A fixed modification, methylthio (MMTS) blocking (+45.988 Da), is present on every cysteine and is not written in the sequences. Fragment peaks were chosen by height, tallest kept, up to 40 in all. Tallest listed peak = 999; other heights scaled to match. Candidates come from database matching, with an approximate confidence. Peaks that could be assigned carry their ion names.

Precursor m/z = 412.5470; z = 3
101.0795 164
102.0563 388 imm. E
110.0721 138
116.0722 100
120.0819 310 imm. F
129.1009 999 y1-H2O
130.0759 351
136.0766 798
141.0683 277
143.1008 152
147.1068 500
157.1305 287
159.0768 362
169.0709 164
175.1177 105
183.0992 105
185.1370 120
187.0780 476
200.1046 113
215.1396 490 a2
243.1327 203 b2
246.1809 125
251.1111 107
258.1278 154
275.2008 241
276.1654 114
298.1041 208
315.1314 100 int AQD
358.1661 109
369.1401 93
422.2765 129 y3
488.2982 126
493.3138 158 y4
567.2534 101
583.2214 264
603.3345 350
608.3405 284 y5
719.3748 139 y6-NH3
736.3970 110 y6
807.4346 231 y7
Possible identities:
- LEGEAQDAFKK | 99%
PTMs: none
Calculated monoisotopic mass: 1234.6194 Da
Precursor mass error: -0.2 ppm
Explained intensity: 36%
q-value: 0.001
Observed mass: 1234.619 Da

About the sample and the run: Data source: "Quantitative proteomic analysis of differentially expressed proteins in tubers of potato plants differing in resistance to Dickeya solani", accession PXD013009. This sample is of Solanum tuberosum origin. Conditions of this sample: material: tuber tissue. Protein cleavage by trypsin. Measurements were performed with Q Exactive as the instrument.